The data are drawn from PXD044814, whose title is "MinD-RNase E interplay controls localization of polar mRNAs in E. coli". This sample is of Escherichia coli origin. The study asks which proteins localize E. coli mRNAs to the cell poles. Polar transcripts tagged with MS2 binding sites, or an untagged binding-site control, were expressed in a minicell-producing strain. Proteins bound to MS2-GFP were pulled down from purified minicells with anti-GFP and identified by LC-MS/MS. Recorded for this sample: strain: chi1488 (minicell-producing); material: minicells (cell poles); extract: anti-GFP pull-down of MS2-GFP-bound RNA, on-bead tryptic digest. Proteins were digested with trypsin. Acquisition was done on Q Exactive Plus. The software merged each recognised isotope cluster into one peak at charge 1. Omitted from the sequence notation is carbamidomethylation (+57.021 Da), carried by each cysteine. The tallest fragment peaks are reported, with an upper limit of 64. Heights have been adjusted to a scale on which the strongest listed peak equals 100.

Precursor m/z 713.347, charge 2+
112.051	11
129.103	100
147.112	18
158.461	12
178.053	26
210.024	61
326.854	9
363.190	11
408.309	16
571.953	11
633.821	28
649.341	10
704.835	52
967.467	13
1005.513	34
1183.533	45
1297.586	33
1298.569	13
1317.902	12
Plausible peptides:
1. KNSETLENFSEK, 0.90
PTMs: none
Chemical formula: C60H96N16O24
Share of listed intensity explained: 53%
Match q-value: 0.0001
Source protein: Oligopeptide transport system permease protein OppC (oppC, P0AFH7)
Residues: 6-17
Species: Escherichia coli
Precursor neutral mass: 1424.679 Da
Interpreted peaks: y_1-H2O (129.10), y_1 (147.11), y_3 (363.19), p-NH3^2 (704.84), y_8 (967.47), y_10 (1183.53), y_11 (1297.59)